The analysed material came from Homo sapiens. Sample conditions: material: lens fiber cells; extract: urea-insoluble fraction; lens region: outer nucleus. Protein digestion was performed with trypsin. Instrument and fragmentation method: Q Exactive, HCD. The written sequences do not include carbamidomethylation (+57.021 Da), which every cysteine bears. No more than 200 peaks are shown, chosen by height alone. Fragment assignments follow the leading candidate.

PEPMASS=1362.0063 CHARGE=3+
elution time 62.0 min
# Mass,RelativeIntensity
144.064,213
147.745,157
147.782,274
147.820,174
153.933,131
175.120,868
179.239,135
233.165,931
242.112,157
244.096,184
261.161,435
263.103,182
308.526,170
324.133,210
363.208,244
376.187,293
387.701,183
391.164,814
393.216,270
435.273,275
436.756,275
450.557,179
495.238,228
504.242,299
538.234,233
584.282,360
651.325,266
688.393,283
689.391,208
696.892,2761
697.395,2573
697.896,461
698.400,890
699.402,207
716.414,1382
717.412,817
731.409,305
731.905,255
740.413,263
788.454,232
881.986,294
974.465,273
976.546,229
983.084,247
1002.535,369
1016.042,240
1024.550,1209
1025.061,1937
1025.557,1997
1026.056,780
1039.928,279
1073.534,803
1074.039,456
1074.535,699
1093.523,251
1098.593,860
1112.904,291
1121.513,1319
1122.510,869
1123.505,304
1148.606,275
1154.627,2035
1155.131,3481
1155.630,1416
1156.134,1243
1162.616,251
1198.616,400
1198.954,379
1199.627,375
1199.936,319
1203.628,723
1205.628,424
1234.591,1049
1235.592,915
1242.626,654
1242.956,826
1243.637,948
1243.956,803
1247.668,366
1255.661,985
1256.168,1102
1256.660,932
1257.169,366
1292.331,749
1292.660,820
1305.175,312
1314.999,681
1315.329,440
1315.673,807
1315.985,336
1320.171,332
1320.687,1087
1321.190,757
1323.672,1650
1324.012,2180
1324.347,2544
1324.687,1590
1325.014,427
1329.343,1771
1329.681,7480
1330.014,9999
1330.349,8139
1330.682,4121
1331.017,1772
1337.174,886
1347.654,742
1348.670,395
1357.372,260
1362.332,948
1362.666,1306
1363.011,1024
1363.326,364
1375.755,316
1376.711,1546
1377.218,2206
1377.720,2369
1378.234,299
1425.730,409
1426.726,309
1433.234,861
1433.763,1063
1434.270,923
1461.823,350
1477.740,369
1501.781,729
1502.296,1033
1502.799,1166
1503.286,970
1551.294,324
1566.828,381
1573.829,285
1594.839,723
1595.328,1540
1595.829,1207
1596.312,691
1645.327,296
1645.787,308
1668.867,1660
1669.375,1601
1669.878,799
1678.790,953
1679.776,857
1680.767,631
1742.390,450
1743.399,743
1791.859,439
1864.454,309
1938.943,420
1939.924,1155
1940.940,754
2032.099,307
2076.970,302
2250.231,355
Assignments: 175.120 (y1 +R), 435.273 (y3 +FL), 716.414 (y6 +PPS), 436.756 (y7^2 +R), 696.892 (y11^2), 1073.534 (y18^2), 1203.628 (y20^2 +LF), 1425.730 (y24^2), 261.161 (b2 +LF), 376.187 (b3 +D), 504.242 (b4 +Q), 651.325 (b5 +F), 1121.513 (b9), 1234.591 (b10 +L), 1347.654 (b11 +L), 1678.790 (b14 +ESD), 1791.859 (b15 +L), 1938.943 (b16 +F), 1375.755 (y11-17), 688.393 (y11-17^2), 1461.823 (y12-98), 731.409 (y12-98^2), 881.986 (y15-98^2), 1024.550 (y18-98^2), 1154.627 (y20-98^2), 1255.661 (y22-98^2), 1320.171 (y23-98^2), 1376.711 (y24-98^2), 1501.781 (y26-98^2), 1594.839 (y28-98^2), 1329.681 (b11-18), 233.165 (a2), 1329.343 (precursor-98^3), 244.096 (internal DQ), 263.103 (internal FD), 324.133 (internal GEH), 391.164 (internal FDQ), 538.234 (internal FDQF), 697.395 (y11^2 iso1), 697.896 (y11^2 iso2), 717.412 (y6 iso1), 731.905 (y12-98^2 iso1), 1025.061 (y18-98^2 iso1), 1025.557 (y18-98^2 iso2), 1026.056 (y18-98^2 iso3), 1074.039 (y18^2 iso1), 1074.535 (y18^2 iso2), 1122.510 (b9 iso1), 1123.505 (b9 iso2), 1155.131 (y20-98^2 iso1), 1155.630 (y20-98^2 iso2), 1156.134 (y20-98^2 iso3), 1235.592 (b10 iso1), 1256.168 (y22-98^2 iso1), 1256.660 (y22-98^2 iso2), 1257.169 (y22-98^2 iso3), 1330.682 (b11-18 iso1), 1377.218 (y24-98^2 iso1), 1377.720 (y24-98^2 iso2), 1595.328 (y28-98^2 iso1), 1595.829 (y28-98^2 iso2)
First choice: LFDQFFGEHLLESDLFPTSTSLS(ph)PFYLRPPSFLR
Match confidence: very likely
Calculated mass: 4082.9860 Da
Bonds covered: 15 of 33
From protein: Alpha-crystallin B chain (CRYAB, P02511)
Residues: 23-56
Order not fixed by the main ion series: L1-F2, F6-H9, E12-D14, P17-S23, P24-L27, P29-S31, F32-L33